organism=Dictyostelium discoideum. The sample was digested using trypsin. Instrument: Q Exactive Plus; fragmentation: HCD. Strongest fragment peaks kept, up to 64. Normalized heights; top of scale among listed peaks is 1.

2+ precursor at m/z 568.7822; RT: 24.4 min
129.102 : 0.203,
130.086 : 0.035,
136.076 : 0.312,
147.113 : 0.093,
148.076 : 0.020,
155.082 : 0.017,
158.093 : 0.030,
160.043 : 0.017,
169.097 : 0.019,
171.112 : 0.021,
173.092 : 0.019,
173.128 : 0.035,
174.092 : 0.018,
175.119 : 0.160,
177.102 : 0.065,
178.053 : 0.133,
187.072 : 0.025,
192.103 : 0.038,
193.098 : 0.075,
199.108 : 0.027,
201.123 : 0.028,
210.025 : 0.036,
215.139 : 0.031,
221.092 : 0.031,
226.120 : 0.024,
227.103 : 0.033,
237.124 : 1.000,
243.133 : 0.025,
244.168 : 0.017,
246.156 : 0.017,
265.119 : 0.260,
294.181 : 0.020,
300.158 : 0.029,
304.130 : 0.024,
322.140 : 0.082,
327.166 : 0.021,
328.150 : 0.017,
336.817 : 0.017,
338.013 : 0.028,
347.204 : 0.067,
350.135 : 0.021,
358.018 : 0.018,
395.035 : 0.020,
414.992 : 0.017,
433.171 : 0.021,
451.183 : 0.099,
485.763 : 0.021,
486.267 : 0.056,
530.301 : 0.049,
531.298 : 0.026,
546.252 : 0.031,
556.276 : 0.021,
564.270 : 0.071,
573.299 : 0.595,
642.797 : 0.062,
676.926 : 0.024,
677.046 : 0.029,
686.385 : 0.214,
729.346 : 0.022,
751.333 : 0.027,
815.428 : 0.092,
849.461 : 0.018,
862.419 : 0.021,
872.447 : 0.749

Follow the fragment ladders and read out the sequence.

The precursor, m/z 568.7822 with charge state 2+, has neutral mass 1135.550 Da.

y series, C-terminal end first, starting from the mass of water plus a proton (19.018):
y1 175.119: +156.101 = R
y2 246.156: +71.037 = A
y3 347.204: +101.048 = T
y5 573.299: +226.095 = possibly E + P (order not shown)
y6 686.385: +113.086 = L/I
y7 815.428: +129.043 = E
y8 872.447: +57.019 = G
Gap from the last y ion to MH+: 264.11 = possibly T + Y (order not shown)

Reading the b ions from the N-terminus, with a proton (1.007) as the start:
b2 265.119: +264.112 = possibly T + Y (order not shown)
b3 322.140: +57.021 = G
b4 451.183: +129.043 = E
b5 564.270: +113.087 = L/I

Putting the steps together: [gap 264.112]GEL[gap 226.095]TAR. This is not a full sequence. Read L as L or I.

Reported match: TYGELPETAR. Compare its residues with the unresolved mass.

264.112 = TY (calculated 264.111)
226.095 = PE (calculated 226.095)
The peptide's calculated mass is 1135.551 Da.

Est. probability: 0.99
Identified fragments: 136.076 -> Y immonium, 155.082 -> internal-TA-H2O, 158.093 -> y1-NH3, 173.092 -> internal-TA, 175.119 -> y1, 187.072 -> internal-GE, 193.098 -> internal-YG-CO, 199.108 -> internal-PE-CO, 215.139 -> internal-EL-CO, 221.092 -> internal-YG, 227.103 -> internal-PE, 237.124 -> a2, 243.133 -> internal-EL, 246.156 -> y2, 265.119 -> b2, 300.158 -> internal-GEL, 304.130 -> b3-H2O, 322.140 -> b3, 328.150 -> internal-PET, 347.204 -> y3, 350.135 -> internal-YGE, 433.171 -> b4-H2O, 451.183 -> b4, 546.252 -> b5-H2O, 556.276 -> y5-NH3, 564.270 -> b5, 573.299 -> y5, 686.385 -> y6, 815.428 -> y7, 872.447 -> y8